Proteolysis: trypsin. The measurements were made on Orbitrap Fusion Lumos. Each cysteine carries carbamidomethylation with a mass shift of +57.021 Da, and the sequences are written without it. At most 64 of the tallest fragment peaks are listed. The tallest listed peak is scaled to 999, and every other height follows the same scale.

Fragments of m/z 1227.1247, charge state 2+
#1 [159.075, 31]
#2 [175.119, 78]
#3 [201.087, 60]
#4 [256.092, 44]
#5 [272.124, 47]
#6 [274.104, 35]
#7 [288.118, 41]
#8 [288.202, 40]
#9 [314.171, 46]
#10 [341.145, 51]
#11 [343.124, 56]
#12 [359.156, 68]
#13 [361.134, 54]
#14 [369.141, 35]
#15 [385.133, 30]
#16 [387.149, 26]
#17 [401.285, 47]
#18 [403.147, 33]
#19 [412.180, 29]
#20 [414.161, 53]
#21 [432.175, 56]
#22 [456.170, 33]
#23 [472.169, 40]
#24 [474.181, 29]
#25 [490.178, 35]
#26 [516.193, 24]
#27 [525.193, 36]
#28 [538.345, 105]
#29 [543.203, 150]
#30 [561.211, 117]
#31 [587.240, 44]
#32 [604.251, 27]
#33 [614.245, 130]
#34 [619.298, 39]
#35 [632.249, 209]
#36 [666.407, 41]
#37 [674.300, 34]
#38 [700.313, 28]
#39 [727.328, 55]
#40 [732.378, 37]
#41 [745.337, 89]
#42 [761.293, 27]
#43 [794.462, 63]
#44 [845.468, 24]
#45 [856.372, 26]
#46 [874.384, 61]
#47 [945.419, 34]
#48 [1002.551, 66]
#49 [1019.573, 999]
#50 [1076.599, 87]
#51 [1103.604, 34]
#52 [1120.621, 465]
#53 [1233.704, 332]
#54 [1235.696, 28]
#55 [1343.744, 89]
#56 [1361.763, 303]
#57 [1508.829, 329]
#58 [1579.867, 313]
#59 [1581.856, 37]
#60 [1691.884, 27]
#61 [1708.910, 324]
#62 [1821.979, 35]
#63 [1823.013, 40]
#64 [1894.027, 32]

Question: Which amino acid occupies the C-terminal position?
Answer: Arginine (R).

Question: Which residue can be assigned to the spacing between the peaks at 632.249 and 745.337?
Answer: Taking the difference yields 113.088, in agreement with leucine or isoleucine (L/I), residue mass 113.084.

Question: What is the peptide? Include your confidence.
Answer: ASDSAEAIEAFQLTPQQQHLIR [very strong]

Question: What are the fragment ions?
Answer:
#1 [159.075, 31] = b_2
#2 [175.119, 78] = y_1
#3 [201.087, 60] = internal AE
#4 [256.092, 44] = b_3-18
#5 [272.124, 47] = internal AEA
#6 [274.104, 35] = b_3
#7 [288.118, 41] = internal SAE
#8 [288.202, 40] = y_2
#9 [314.171, 46] = internal EAI
#10 [341.145, 51] = ?
#11 [343.124, 56] = b_4-18
#12 [359.156, 68] = internal SAEA
#13 [361.134, 54] = b_4
#14 [369.141, 35] = ?
#15 [385.133, 30] = ?
#16 [387.149, 26] = ?
#17 [401.285, 47] = y_3
#18 [403.147, 33] = internal DSAE
#19 [412.180, 29] = ?
#20 [414.161, 53] = b_5-18
#21 [432.175, 56] = b_5
#22 [456.170, 33] = ?
#23 [472.169, 40] = ?
#24 [474.181, 29] = ?
#25 [490.178, 35] = ?
#26 [516.193, 24] = ?
#27 [525.193, 36] = ?
#28 [538.345, 105] = y_4
#29 [543.203, 150] = b_6-18
#30 [561.211, 117] = b_6
#31 [587.240, 44] = ?
#32 [604.251, 27] = ?
#33 [614.245, 130] = b_7-18
#34 [619.298, 39] = internal PQQQH
#35 [632.249, 209] = b_7
#36 [666.407, 41] = y_5
#37 [674.300, 34] = ?
#38 [700.313, 28] = ?
#39 [727.328, 55] = b_8-18
#40 [732.378, 37] = internal PQQQHL
#41 [745.337, 89] = b_8
#42 [761.293, 27] = ?
#43 [794.462, 63] = y_6
#44 [845.468, 24] = ?
#45 [856.372, 26] = b_9-18
#46 [874.384, 61] = b_9
#47 [945.419, 34] = b_10
#48 [1002.551, 66] = y_8-17
#49 [1019.573, 999] = y_8
#50 [1076.599, 87] = ?
#51 [1103.604, 34] = y_9-17
#52 [1120.621, 465] = y_9
#53 [1233.704, 332] = y_10
#54 [1235.696, 28] = ?
#55 [1343.744, 89] = y_11-18
#56 [1361.763, 303] = y_11
#57 [1508.829, 329] = y_12
#58 [1579.867, 313] = y_13
#59 [1581.856, 37] = ?
#60 [1691.884, 27] = y_14-17
#61 [1708.910, 324] = y_14
#62 [1821.979, 35] = y_15
#63 [1823.013, 40] = ?
#64 [1894.027, 32] = ?

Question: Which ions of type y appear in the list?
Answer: y1, y2, y3, y4, y5, y6, y8, y9, y10, y11, y12, y13, y14 and y15.